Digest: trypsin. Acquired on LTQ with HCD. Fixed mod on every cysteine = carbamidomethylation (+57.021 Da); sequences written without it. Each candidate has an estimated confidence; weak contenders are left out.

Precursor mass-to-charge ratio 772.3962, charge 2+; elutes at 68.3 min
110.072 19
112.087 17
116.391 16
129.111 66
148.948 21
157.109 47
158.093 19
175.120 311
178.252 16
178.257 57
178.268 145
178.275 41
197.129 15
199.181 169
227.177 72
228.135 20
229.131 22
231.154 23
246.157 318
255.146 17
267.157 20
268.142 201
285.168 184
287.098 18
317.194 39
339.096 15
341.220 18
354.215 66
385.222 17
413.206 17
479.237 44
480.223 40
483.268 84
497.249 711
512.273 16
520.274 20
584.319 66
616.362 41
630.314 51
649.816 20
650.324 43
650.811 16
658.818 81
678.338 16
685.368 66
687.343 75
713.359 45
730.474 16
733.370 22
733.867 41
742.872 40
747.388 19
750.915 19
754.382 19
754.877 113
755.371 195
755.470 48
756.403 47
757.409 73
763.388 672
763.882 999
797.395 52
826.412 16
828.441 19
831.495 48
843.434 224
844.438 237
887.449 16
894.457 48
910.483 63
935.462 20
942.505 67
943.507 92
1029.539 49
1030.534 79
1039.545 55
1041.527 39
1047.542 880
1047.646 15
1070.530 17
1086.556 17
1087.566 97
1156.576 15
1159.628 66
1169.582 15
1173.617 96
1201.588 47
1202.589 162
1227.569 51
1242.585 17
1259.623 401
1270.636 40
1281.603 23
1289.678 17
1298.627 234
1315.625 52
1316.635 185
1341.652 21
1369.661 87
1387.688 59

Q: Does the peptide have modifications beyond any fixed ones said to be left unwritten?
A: No, nothing to report.

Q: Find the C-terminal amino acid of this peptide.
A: Arginine (R).

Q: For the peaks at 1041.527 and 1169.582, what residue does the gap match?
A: The separation is 128.055, consistent with glutamine (Q) at residue mass 128.059.

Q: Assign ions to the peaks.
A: 175.120: y1+, 246.157: y2+, 650.324: y5+, 797.395: y6+, 910.483: y7+, 1047.542: y8+, 1259.623: y10+, 630.314: y10++, 285.168: b2+, 497.249: b4+, 747.388: b6+, 894.457: b7+, 1041.527: b8+, 1169.582: b9+, 1298.627: b10+, 649.816: b10++, 1369.661: b11+, 157.109: y1-H2O+, 158.093: y1-NH3+, 229.131: y2-NH3+, 1029.539: y8-H2O+, 1242.585: y10-NH3+, 267.157: b2-H2O+, 268.142: b2-NH3+, 479.237: b4-H2O+, 480.223: b4-NH3+, 1281.603: b10-NH3+, 1270.636: a10+, 763.388: precursor-H2O++, 763.882: precursor-NH3++, 110.072: immonium H, 112.087: immonium R-NH3

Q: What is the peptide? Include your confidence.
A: QRPDHLFFQEAR
Est. probability: 99%
Alternatives: none found

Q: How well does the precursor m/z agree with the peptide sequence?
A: By calculation the m/z is 772.3919, which means an error of +5.6 ppm.

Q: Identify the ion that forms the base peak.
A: m/z 763.882 is assigned as precursor-NH3++, that is, the whole peptide after loss of ammonia.

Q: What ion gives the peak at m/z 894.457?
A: The identity of the m/z 894.457 peak is b7+: the first 7 residues (QRPDHLF), charge 1+.

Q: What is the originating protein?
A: Probable oxidoreductase protein (RHE_CH01593, Q2K9U1), residues 181 to 192.